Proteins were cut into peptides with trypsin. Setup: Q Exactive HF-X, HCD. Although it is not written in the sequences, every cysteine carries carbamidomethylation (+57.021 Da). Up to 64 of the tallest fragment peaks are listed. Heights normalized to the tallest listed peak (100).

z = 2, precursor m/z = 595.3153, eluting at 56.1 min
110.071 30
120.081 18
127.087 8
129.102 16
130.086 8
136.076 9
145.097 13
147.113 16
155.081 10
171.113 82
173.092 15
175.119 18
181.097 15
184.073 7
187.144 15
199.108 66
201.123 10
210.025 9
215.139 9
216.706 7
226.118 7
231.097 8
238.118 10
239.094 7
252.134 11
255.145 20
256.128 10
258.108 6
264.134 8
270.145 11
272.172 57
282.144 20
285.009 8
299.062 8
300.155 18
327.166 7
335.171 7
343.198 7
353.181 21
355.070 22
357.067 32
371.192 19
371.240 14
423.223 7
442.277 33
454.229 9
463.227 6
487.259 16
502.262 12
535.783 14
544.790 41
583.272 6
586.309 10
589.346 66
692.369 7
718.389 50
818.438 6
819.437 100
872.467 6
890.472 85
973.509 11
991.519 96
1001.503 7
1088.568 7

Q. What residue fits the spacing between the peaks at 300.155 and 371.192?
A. The match is alanine (A): gap 71.037, residue mass 71.037.

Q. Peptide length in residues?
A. It has 11 residues.

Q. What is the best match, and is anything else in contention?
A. TPTATEFAVPR, confident

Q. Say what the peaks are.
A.
- immonium F, 120.081
- int. TA-CO, 145.097
- int. TA-H2O, 155.081
- a2, 171.113
- int. TA, 173.092
- y1, 175.119
- b2-H2O, 181.097
- b2, 199.108
- int. TE, 231.097
- int. PTA-H2O, 252.134
- y2-NH3, 255.145
- int. PTA, 270.145
- y2, 272.172
- b3-H2O, 282.144
- b3, 300.155
- a4, 343.198
- b4-H2O, 353.181
- b4, 371.192
- y3, 371.240
- y4, 442.277
- b5-H2O, 454.229
- y9-H2O(2+), 487.259
- y10-H2O(2+), 535.783
- y10(2+), 544.790
- b6-H2O, 583.272
- parent-H2O(2+), 586.309
- y5, 589.346
- y6, 718.389
- y7, 819.437
- y8-H2O, 872.467
- y8, 890.472
- y9-H2O, 973.509
- y9, 991.519
- y10, 1088.568

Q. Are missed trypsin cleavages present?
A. Missed cleavages: none.

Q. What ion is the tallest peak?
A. The ion at m/z 819.437 is y7, corresponding to the last 7 residues (TEFAVPR), charge 1+.